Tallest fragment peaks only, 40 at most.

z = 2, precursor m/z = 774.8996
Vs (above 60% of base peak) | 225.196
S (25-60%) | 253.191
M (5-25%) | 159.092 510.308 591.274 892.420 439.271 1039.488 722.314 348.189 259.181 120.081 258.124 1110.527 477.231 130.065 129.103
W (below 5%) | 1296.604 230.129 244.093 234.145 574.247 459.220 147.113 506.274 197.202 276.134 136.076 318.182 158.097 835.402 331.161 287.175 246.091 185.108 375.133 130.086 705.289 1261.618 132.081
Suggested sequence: [Delta:H(2)C(2)]-LIWAFGLMNENSK, fairly confident
Modifications: an acetaldehyde adduct on the N-terminus | Mass error: +2.6 ppm | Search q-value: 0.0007 | Source protein: Peptide ABC transporter, peptide-binding protein OppA (oppA, Q73NT1) | Measured neutral mass: 1547.785 Da | Stretches of unproven order: L1-I2
Identified fragments:
y1: 147.113
y2: 234.145
y3: 348.189
y4: 477.231
y5: 591.274
y6: 722.314
y7: 835.402
y8: 892.420
y9: 1039.488
y10: 1110.527
y11: 1296.604
b2: 253.191
b3: 439.271
b4: 510.308
y1-H2O: 129.103
y1-NH3: 130.086
y3-NH3: 331.161
y4-H2O: 459.220
y5-NH3: 574.247
y6-NH3: 705.289
a2: 225.196
internal WA-CO: 230.129
internal NE: 244.093
internal MN: 246.091
internal WA: 258.124
internal AFG: 276.134
internal FGL: 318.182
internal MNE: 375.133
immonium F: 120.081
immonium W: 159.092

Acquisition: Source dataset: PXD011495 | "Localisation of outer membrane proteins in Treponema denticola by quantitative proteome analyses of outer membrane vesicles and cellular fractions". Species sampled: Treponema denticola ATCC 35405. Sample conditions: strain: ATCC 35405. Proteolysis was carried out with trypsin. The instrument was Q Exactive, and the fragmentation method was HCD.